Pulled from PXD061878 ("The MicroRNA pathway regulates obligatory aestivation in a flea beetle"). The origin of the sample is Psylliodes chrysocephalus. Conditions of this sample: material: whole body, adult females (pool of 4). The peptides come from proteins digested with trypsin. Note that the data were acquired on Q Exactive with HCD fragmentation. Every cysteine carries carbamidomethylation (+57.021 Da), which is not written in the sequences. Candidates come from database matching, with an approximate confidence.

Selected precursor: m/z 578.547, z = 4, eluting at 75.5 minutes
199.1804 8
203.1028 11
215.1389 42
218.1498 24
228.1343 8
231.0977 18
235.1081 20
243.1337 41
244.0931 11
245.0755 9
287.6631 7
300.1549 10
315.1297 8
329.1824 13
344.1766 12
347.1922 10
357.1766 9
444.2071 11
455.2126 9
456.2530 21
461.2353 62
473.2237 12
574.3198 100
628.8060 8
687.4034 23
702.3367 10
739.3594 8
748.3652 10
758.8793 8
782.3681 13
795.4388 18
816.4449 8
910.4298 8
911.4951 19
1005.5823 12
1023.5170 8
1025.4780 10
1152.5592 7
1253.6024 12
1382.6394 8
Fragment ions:
203.1028,internal ET-CO
215.1389,a2
218.1498,y2
228.1343,internal LN
231.0977,internal ET
243.1337,b2
244.0931,internal NE
245.0755,internal DE
287.6631,y5++
315.1297,internal NEA
329.1824,y3-H2O
347.1922,y3
357.1766,internal LNE
444.2071,y4-NH3
455.2126,b4-H2O
461.2353,y4
473.2237,b4
574.3198,y5
687.4034,y6
739.3594,b13-H2O++
748.3652,b13++
816.4449,y7
Candidate sequences:
  LETELQTLHSDLDELLNEAK	strong, 90%
Mods: none | Elemental formula: C99H163N25O38 | Explained intensity: 68% | Bond coverage: 8 of 19 | Source protein: Myosin heavy chain, muscle (PSYICH_LOCUS1747, A0A9P0CBR1)